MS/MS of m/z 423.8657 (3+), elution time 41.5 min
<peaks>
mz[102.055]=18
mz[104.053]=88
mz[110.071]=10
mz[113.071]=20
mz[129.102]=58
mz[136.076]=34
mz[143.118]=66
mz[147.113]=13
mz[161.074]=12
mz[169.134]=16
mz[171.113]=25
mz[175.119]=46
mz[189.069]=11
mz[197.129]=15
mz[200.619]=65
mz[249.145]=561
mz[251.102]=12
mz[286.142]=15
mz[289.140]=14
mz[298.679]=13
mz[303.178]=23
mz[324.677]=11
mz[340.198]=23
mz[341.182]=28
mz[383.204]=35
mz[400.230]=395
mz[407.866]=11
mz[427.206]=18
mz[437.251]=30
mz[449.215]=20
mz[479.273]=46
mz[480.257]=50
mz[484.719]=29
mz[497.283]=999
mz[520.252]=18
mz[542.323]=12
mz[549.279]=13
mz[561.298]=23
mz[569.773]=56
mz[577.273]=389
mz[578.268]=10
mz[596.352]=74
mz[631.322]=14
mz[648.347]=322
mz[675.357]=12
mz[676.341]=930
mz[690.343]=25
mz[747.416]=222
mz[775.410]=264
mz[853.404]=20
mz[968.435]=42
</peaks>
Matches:
  MGIDYEEERK (prob. 0.90)
PTMs: none
Calculated monoisotopic mass: 1268.5707 Da
Precursor error: +3.6 ppm
Share of listed intensity explained: 8%
Bond coverage: 7 of 9
Order taken from the database: E7-R9
Ions assigned: 102.055: Imm-E; 104.053: Imm-M; 129.102: y1-H2O; 136.076: Imm-Y; 147.113: y1; 161.074: a2; 189.069: b2; 427.206: y6 2+; 484.719: y7 2+; 561.298: y4; 569.773: y9 2+; 690.343: y5; 853.404: y6; 968.435: y7

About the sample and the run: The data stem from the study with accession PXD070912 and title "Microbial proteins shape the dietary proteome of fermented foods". Recorded for this sample: material: tempeh; extract: SDS lysate, S-Trap tryptic peptides. The proteins had been digested by trypsin. Setup: Orbitrap Exploris 480, HCD.